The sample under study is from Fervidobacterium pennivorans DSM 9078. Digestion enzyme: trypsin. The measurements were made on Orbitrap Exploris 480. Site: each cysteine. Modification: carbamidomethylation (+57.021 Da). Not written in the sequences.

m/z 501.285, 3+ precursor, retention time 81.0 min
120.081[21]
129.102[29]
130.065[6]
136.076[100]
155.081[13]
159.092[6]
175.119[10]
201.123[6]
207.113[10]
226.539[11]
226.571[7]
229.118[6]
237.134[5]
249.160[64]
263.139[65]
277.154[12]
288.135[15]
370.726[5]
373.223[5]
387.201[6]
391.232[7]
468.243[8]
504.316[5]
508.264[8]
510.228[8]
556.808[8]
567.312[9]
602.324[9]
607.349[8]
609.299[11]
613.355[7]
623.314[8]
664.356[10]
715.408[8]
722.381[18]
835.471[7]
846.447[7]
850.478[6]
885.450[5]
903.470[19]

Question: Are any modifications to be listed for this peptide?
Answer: None to report.

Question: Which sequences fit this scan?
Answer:
1) LYIDGSLHVLKPF (confidence 99%)

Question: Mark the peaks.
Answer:
  120.08 immonium F
  136.08 immonium Y
  201.12 internal-SL
  229.12 internal-ID
  237.13 internal-HV
  249.16 a2
  263.14 y2
  277.15 b2
  370.73 y6++
  373.22 y3-H2O
  391.23 y3
  504.32 y4
  556.81 y10++
  613.36 y11++

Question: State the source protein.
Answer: Beta-galactosidase (Ferpe_0848, H9UBS1), residues 595 to 607.

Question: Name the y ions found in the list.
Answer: y2, y3, y4, y6, y10 and y11.

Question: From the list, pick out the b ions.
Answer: b2.